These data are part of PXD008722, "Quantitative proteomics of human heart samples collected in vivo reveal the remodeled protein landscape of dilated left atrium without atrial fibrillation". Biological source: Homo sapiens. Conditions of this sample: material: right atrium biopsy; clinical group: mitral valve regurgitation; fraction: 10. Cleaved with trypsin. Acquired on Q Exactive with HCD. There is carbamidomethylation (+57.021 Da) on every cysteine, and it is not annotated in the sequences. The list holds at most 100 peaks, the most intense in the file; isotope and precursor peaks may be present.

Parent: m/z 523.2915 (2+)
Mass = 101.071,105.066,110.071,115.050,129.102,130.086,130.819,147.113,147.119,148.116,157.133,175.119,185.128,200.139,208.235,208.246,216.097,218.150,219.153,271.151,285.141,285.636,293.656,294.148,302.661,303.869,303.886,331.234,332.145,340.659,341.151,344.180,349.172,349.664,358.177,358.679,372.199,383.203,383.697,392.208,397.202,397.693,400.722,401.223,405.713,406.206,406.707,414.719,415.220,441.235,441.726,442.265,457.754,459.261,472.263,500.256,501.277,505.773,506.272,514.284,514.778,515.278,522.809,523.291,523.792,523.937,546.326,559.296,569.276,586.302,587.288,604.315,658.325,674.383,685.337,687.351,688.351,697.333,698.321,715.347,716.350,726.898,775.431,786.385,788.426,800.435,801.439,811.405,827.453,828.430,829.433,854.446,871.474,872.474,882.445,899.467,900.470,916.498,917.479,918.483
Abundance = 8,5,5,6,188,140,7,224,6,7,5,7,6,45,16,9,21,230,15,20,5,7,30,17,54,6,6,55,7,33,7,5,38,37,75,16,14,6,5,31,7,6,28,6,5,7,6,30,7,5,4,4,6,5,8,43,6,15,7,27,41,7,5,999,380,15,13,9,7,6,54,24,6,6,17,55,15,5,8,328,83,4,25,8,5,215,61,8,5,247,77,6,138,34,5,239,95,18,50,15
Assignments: y1 147.113, y2 218.150, y3 331.234, y5 546.326, y6 674.383, y7 775.431, b2 115.050, b3 271.151, b4 372.199, b5 500.256, b6 587.288, b6++ 294.148, b7 715.347, b7++ 358.177, b8 828.430, b8++ 414.719, b9 899.467, y1-H2O 129.102, y1-NH3 130.086, y2-H2O 200.139, y4-NH3 442.265, y8-NH3++ 457.754, b6-H2O 569.276, b6-H2O++ 285.141, b6-NH3++ 285.636, b7-H2O 697.333, b7-NH3 698.321, b7-H2O++ 349.172, b7-NH3++ 349.664, b8-NH3 811.405, b8-H2O++ 405.713, b8-NH3++ 406.206, b9-NH3 882.445, b9-H2O++ 441.235, b9-NH3++ 441.726, a5 472.263, a6 559.296, a7 687.351, a8 800.435, a9 871.474, prec-H2O++ 514.284, prec-NH3++ 514.778, prec++ 523.291, int. LA-CO 157.133, int. LA 185.128, int. QS 216.097, immonium Q 101.071, y1 isotope 148.116, y2 isotope 219.153, b7++ isotope 358.679, b8-NH3++ isotope 406.707, b8++ isotope 415.220, prec-NH3++ isotope 515.278, prec++ isotope 523.792, a7 isotope 688.351, b7 isotope 716.350, a8 isotope 801.439, b8 isotope 829.433, a9 isotope 872.474, b9 isotope 900.470
Possible sequences:
* GGRTQSQLAK: 99%
Chemical formula: C42H76N16O15
Calculated monoisotopic mass: 1044.5676 Da
Error: +0.8 ppm
From protein: Glutaryl-CoA dehydrogenase, mitochondrial (GCDH, Q92947)
Location: 33-42
Taxon: Homo sapiens
Precursor neutral mass: 1044.568 Da